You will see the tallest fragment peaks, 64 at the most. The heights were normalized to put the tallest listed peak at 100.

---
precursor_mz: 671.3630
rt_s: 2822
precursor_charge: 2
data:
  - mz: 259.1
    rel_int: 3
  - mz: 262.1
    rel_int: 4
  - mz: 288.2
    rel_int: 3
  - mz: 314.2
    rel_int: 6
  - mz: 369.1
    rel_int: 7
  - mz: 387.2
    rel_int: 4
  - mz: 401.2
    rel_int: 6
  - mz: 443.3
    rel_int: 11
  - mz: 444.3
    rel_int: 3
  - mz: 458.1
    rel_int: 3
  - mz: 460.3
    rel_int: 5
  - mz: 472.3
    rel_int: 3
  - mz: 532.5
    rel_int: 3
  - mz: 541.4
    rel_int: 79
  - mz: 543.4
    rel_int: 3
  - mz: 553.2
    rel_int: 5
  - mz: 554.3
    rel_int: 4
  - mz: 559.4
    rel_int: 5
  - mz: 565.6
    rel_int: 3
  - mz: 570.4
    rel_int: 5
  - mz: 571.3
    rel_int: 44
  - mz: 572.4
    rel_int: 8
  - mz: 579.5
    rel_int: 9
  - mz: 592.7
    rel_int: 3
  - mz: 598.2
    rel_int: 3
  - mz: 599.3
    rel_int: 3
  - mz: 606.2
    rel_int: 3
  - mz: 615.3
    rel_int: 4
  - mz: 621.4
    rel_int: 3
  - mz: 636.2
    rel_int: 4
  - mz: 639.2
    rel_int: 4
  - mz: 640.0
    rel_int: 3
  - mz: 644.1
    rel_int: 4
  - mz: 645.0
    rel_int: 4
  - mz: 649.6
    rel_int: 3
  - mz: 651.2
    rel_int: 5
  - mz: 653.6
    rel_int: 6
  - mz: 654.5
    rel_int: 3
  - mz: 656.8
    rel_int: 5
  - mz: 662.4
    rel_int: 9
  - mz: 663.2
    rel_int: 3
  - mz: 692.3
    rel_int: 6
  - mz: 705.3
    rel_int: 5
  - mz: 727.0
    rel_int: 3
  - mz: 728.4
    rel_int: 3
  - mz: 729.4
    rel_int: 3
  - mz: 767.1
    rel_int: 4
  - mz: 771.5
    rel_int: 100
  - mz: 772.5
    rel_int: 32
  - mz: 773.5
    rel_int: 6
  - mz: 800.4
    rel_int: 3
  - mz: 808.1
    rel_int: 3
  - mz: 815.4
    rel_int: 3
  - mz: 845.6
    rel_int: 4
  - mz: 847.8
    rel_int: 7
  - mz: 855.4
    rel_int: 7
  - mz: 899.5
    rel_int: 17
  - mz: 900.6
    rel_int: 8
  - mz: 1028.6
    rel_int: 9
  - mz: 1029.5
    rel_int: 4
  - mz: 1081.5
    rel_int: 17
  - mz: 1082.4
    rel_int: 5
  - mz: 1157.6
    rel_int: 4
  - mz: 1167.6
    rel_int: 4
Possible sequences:
1. ALEEQPDSAILR (confidence 99%)
Modifications: none; Formula: C57H96N16O21; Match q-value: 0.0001
Matched peaks: y7 = 771.5 | y5-H2O = 541.4 | b5 = 571.3 | y7 isotope = 772.5 | y8 = 899.5 | b4 = 443.3 | parent-H2O++ = 662.4 | y9 = 1028.6 | y10++ = 579.5 | b5 isotope = 572.4 | y8 isotope = 900.6 | b3 = 314.2 | y3 = 401.2 | b5-H2O = 553.2 | y5 = 559.4 | y9 isotope = 1029.5 | y10 = 1157.6 | b11 = 1167.6 | y2 = 288.2 | b4 isotope = 444.3 | y4 = 472.3

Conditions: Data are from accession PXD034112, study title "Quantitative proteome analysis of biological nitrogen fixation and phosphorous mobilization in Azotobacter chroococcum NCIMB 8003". The sample: organism: Azotobacter chroococcum; strain: NCIMB 8003; material: cells. The proteins were cleaved with trypsin. Acquired on Orbitrap Fusion with CID. Fragment tolerance: 0.5 m/z.